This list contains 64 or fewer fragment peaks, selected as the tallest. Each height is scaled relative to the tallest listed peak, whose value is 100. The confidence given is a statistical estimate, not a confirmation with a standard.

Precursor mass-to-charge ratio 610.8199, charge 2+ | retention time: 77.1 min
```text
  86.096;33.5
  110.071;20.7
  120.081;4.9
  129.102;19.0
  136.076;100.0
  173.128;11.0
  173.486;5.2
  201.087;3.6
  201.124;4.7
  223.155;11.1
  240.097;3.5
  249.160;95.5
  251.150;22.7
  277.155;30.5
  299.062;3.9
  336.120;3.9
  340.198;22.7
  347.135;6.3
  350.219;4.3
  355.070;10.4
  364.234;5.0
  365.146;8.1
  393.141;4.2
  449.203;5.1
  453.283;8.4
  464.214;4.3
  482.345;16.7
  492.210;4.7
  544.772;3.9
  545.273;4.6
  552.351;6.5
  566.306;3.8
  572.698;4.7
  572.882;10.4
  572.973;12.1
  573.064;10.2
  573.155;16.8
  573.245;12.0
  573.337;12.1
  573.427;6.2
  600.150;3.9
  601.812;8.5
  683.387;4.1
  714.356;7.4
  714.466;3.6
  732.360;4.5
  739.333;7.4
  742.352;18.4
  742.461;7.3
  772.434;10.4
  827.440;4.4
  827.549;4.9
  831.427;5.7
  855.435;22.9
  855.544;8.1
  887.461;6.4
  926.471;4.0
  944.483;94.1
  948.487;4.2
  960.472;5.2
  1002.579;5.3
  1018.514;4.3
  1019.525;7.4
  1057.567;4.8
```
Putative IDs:
- YIGDGYVIHLA 99%
Modified residues: none
Calculated mass: 1219.6237 Da
Error: +1.2 ppm
Share of listed intensity explained: 60%
Cleavages seen: 7 of 10
Protein: Phospholipase A and acyltransferase 4 (PLAAT4, Q9UL19)
Location: 27-37
Protein's organism: Homo sapiens
Order taken from the database: G5-Y6, H9-A11
Peaks accounted for: y3 +HLA = 340.198, y4 +I = 453.283, y5 +V = 552.351, y7 +GY = 772.434, y8 +D = 887.461, y9 +G = 944.483, y10 +I = 1057.567, b2 +YI = 277.155, b4 +GD = 449.203, y9-H2O = 926.471, a2 = 249.160, precursor-H2O²⁺ = 601.812, int(IH-CO) = 223.155, int(IH) = 251.150, int(DGY) = 336.120, int(VIH) = 350.219, int(IHL) = 364.234, int(GDGY) = 393.141, immonium L/I = 86.096, immonium H = 110.071, immonium Y = 136.076

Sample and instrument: Derived from Homo sapiens. Conditions of this sample: run type: fraction series; strain: SK-N-MC expressing HLA-A*02:01; material: cells; health: Ewing sarcoma; treatment: interferon gamma; dose: 100 IU/mL; time: 24 h; extract: HLA class I peptides (bb7.2 immunoprecipitation); fraction: 5. Digestion: none; peptides measured without protease treatment. Instrument: Orbitrap Fusion; fragmentation: HCD.